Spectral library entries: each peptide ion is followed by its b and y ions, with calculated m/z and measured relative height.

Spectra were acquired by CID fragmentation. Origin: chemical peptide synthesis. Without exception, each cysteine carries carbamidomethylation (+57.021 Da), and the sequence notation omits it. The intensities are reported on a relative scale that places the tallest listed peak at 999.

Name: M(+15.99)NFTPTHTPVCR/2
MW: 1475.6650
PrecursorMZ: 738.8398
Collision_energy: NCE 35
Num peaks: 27
262.09 75 b2
335.15 37 y2
385.19 10 y6++
409.15 277 b3
423.18 12 b7++
434.22 27 y3
484.24 61 y8++
510.20 279 b4
522.23 69 b9++
531.27 565 y4
534.77 108 y9++
607.25 184 b5
608.30 101 y10++
632.32 299 y5
665.32 226 y11++
708.30 327 b6
769.38 167 y6
845.36 108 b7
870.43 19 y7
946.41 423 b8
967.48 999 y8
1043.46 14 b9
1068.53 208 y9
1142.53 46 b10
1215.59 22 y10
1302.56 123 b11
1329.64 45 y11

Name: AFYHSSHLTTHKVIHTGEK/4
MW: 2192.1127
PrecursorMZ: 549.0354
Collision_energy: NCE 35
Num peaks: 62
167.09 18 y3++
191.10 459 y5+++
219.11 259 b2
260.12 67 b4++
276.16 46 y2
277.46 72 b7+++
286.15 78 y5++
304.52 22 y8+++
315.15 73 b8+++
333.18 126 y3
342.69 96 y6++
348.83 110 b9+++
350.20 58 y9+++
382.18 89 b3
382.52 89 b10+++
383.88 110 y10+++
392.22 261 y7++
415.68 557 b7++
428.20 45 b11+++
434.22 350 y4
455.26 537 y12+++
456.27 571 y8++
470.90 922 b12+++
472.22 489 b8++
500.95 295 y13+++
503.92 999 b13+++
519.24 397 b4
522.75 747 b9++
524.80 582 y9++
529.96 523 y14+++
541.62 638 b14+++
558.97 280 y15+++
571.28 313 y5
573.27 66 b10++
575.32 158 y10++
587.31 296 b15+++
606.27 192 b5
620.99 187 b16+++
625.85 843 y11++
641.80 336 b11++
682.39 426 y12++
684.37 617 y6
693.30 125 b6
705.85 341 b12++
750.92 112 y13++
755.38 130 b13++
783.44 462 y7
794.43 148 y14++
830.36 225 b7
837.95 554 y15++
880.46 66 b15++
911.53 149 y8
930.98 12 b16++
943.44 75 b8
959.49 18 b17++
988.01 10 y17++
1044.49 10 b9
1048.59 25 y9
1145.54 7 b10
1149.64 26 y10
1250.69 4 y11
1282.60 9 b11

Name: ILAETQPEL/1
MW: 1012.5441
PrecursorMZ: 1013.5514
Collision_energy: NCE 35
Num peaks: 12
298.21 8 b3
358.20 110 y3
427.26 64 b4
486.26 51 y4
528.30 44 b5
587.30 39 y5
656.36 999 b6
716.35 18 y6
753.41 37 b7
787.38 82 y7
882.46 110 b8
900.47 6 y8

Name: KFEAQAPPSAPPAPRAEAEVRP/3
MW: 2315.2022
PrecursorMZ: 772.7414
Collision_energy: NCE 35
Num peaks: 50
272.17 3 y2
276.17 16 b2
286.16 5 y5++
338.18 8 b6++
371.24 99 y3
386.20 9 y7++
405.21 13 b3
435.23 4 b8++
464.25 6 y8++
476.25 29 b4
500.28 7 y4
514.26 11 b10++
548.30 43 y10++
562.79 7 b11++
571.32 30 y5
596.83 11 y11++
604.31 25 b5
611.32 12 b12++
645.35 89 y12++
675.35 172 b6
680.87 29 y13++
695.36 6 b14++
700.36 22 y6
724.39 77 y14++
772.91 1 y15++
808.93 22 b16++
821.44 999 y16++
856.96 303 y17++
869.45 11 b8
873.45 17 b17++
908.97 16 b18++
920.99 60 y18++
927.50 6 y8
956.48 171 b9
956.51 171 y19++
973.49 190 b19++
1021.03 150 y20++
1023.03 16 b20++
1027.52 43 b10
1094.56 134 y21++
1095.59 65 y10
1124.57 4 b11
1192.64 3 y11
1221.63 2 b12
1289.70 2 y12
1292.66 2 b13
1389.72 1 b14
1447.77 1 y14
1712.91 1 y17
1945.98 1 b19

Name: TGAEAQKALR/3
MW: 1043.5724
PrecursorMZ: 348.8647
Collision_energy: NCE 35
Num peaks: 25
144.61 1 y2++
159.08 113 b2
175.12 18 y1
180.12 4 y3++
230.11 23 b3
244.17 17 y4++
288.20 19 y2
308.20 13 y5++
343.68 30 b7++
343.72 30 y6++
359.16 56 b4
359.24 56 y3
379.20 6 b8++
408.24 181 y7++
430.19 16 b5
435.74 20 b9++
443.76 999 y8++
472.27 927 y9++
487.34 30 y4
558.25 4 b6
615.39 2 y5
686.35 5 b7
686.43 5 y6
757.38 1 b8
870.47 1 b9

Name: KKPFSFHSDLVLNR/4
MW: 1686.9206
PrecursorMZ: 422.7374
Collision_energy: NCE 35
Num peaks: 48
129.10 10 b2++
145.08 1 y2++
175.12 26 y1
177.63 1 b3++
201.63 81 y3++
251.16 49 y4++
251.16 49 b4++
257.20 3 b2
289.16 184 y2
294.68 3 b5++
307.70 13 y5++
320.51 14 b8+++
358.85 143 b9+++
365.22 12 y6++
367.53 8 y9+++
368.21 3 b6++
396.54 132 y10+++
396.55 132 b10+++
402.25 885 y3
408.73 70 y7++
429.57 48 b11+++
436.74 41 b7++
467.26 13 b12+++
477.92 11 y12+++
480.26 16 b8++
501.31 110 y4
501.32 110 b4
505.28 4 b13+++
520.62 36 y13+++
537.77 90 b9++
550.80 7 y9++
588.35 8 b5
594.31 999 y10++
594.31 999 b10++
614.40 40 y5
643.85 137 b11++
667.85 1 y11++
700.39 5 b12++
716.37 4 y12++
729.43 7 y6
735.42 1 b6
757.41 1 b13++
780.42 1 y13++
816.46 1 y7
872.48 1 b7
953.52 1 y8
1187.62 1 y10
1187.62 1 b10

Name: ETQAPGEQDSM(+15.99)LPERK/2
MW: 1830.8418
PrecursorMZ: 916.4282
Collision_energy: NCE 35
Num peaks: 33
303.21 83 y2
359.16 38 b3
430.19 105 b4
432.26 5 y3
496.25 9 y8++
527.25 357 b5
529.31 437 y4
560.28 14 y9++
584.27 16 b6
624.80 31 y10++
642.39 142 y5
653.31 64 y11++
701.84 999 y12++
713.31 37 b7
737.35 396 y13++
789.43 51 y6
801.38 60 y14++
841.37 141 b8
843.38 68 b15++
851.91 483 y15++
876.46 691 y7
956.40 76 b9
991.49 86 y8
1043.43 19 b10
1119.55 221 y9
1190.46 18 b11
1248.59 31 y10
1303.55 112 b12
1305.61 78 y11
1400.60 8 b13
1402.66 725 y12
1473.70 82 y13
1529.64 51 b14

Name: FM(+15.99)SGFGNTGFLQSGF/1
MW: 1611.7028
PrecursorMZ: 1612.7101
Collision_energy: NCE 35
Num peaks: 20
551.28 59 y5
586.23 31 b5
643.25 12 b6
698.35 28 y6
755.37 67 y7
757.30 59 b7
856.42 344 y8
858.35 106 b8
915.37 57 b9
970.46 204 y9
1027.48 681 y10
1062.43 231 b10
1174.55 277 y11
1175.52 520 b11
1231.57 404 y12
1303.58 801 b12
1318.61 999 y13
1390.61 559 b13
1447.63 221 b14
1465.64 49 y14

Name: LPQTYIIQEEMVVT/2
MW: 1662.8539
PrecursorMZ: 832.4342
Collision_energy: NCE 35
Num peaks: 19
318.20 35 y3
339.20 29 b3
440.25 75 b4
449.24 64 y4
578.29 101 y5
603.31 205 b5
707.33 293 y6
716.40 999 b6
948.47 71 y8
957.54 178 b8
1061.55 149 y9
1086.58 200 b9
1215.63 160 b10
1224.62 55 y10
1325.67 12 y11
1346.67 257 b11
1445.73 292 b12
1453.72 9 y12
1544.80 6 b13

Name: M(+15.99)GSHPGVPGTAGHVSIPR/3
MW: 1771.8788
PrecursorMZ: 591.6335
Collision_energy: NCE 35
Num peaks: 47
175.12 33 y1
205.06 28 b2
215.08 2 b4++
263.61 6 b5++
272.17 34 y2
286.18 16 y5++
292.10 49 b3
292.12 49 b6++
354.71 118 y6++
383.22 110 y7++
385.26 39 y3
418.69 65 b9++
418.74 65 y8++
429.16 166 b4
469.26 59 y9++
472.29 476 y4
497.78 38 y10++
504.73 57 b11++
526.21 34 b5
533.24 35 b12++
546.30 422 y11++
571.36 333 y5
583.23 999 b6
601.77 188 b13++
624.35 27 y13++
651.31 210 b14++
672.87 627 y14++
682.30 180 b7
694.82 82 b15++
708.42 75 y6
741.40 73 y15++
751.36 43 b16++
765.44 165 y7
784.92 32 y16++
799.89 17 b17++
813.43 54 y17++
836.37 62 b9
836.47 62 y8
937.42 17 b10
937.52 17 y9
994.54 9 y10
1008.46 77 b11
1065.48 76 b12
1091.60 70 y11
1190.66 3 y12
1202.54 2 b13
1247.69 2 y13